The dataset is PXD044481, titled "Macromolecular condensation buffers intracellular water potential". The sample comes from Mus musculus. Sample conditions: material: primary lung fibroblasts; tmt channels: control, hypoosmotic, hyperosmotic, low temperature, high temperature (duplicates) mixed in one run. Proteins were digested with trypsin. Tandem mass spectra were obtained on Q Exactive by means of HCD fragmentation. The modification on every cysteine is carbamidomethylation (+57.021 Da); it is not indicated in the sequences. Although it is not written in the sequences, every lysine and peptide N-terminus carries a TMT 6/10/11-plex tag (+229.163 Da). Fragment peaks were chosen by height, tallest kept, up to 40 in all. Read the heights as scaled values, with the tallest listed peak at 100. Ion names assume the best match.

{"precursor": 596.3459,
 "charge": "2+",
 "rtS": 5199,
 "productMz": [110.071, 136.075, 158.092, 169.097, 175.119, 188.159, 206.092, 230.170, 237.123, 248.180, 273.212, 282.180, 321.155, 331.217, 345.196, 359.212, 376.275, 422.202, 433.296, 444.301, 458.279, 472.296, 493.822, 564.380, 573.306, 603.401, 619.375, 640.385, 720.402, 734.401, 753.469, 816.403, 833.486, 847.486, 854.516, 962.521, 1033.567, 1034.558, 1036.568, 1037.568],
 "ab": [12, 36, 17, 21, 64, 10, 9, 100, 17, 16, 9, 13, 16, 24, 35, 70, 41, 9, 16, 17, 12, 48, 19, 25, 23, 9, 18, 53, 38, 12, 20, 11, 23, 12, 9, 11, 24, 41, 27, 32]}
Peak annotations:
y(1)	175.119
y(6)	720.402
y(7)	833.486
b(1)	359.212
b(2)	472.296
b(4)	640.385
b(5)	753.469
b(6)	854.516
y(1)-NH3	158.092
y(2)-NH3	321.155
y(3)-NH3	422.202
a(1)	331.217
a(2)	444.301
internal PA	169.097
internal IPA	282.180
immonium Y	136.075
cleaved tag	230.170
Putative peptide: EIPAITYR (confidence 0.90)
Modified residues: only the fixed ones; Calculated mass: 1190.6862 Da; Precursor error: -7.5 ppm; Cleavages seen: 6 of 7; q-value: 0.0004; Protein's organism: Mus musculus